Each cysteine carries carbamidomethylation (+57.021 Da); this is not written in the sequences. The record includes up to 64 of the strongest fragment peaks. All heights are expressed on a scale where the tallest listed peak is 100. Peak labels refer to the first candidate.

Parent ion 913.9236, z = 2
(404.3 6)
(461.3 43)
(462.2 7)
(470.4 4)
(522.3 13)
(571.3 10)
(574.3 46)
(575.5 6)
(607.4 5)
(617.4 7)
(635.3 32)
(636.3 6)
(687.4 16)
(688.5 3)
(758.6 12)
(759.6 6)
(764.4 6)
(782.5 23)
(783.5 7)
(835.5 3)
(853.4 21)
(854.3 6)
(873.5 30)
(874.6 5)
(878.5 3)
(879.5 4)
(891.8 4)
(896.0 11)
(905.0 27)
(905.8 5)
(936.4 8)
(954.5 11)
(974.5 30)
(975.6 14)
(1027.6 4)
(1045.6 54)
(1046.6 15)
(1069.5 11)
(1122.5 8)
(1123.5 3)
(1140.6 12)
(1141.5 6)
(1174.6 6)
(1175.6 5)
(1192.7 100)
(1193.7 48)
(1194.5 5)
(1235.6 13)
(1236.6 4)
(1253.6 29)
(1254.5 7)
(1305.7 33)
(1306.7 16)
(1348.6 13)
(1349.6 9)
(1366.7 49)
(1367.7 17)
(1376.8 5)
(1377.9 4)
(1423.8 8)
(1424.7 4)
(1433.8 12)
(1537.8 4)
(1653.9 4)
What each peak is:
404.3 y3
461.3 y4
574.3 y5
687.4 y6
758.6 y7
873.5 y8
974.5 y9
1045.6 y10
1192.7 y11
1305.7 y12
1376.8 y13
1433.8 y14
522.3 b5
635.3 b6
782.5 b7
853.4 b8
954.5 b9
1069.5 b10
1140.6 b11
1253.6 b12
1366.7 b13
1423.8 b14
1537.8 b15
1027.6 y10-H2O
1174.6 y11-H2O
617.4 b6-H2O
764.4 b7-H2O
835.5 b8-H2O
936.4 b9-H2O
1122.5 b11-H2O
1235.6 b12-H2O
1348.6 b13-H2O
607.4 a6
905.0 parent-H2O(2+)
462.2 y4 isotope
575.5 y5 isotope
636.3 b6 isotope
688.5 y6 isotope
759.6 y7 isotope
783.5 b7 isotope
854.3 b8 isotope
874.6 y8 isotope
975.6 y9 isotope
1046.6 y10 isotope
1141.5 b11 isotope
1193.7 y11 isotope
1254.5 b12 isotope
1306.7 y12 isotope
1349.6 b13-H2O isotope
1367.7 b13 isotope
1377.9 y13 isotope
1424.7 b14 isotope
Ranked matches: {"DM[Oxidation]MGAIFATDALLGNDR": 0.60, "DMM[Oxidation]GAIFATDALLGNDR": 0.40}
Positional isomers that this scan does not fully resolve.
Protein match: Methylcorrinoid:tetrahydrofolate methyltransferase (mtqA, P0DX08); Location: 235-251

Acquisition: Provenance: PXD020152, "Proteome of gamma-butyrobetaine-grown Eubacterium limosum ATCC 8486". Sample organism: Eubacterium limosum. Experimental condition: strain: ATCC 8486; genome: CP019962.1; material: cells; treatment: gamma-butyrobetaine as growth substrate; dose: 50 mM; medium: defined anaerobic low salt medium. The protease here was trypsin. Which instrument? Orbitrap Fusion. Expect fragment mass errors of up to 0.5 m/z.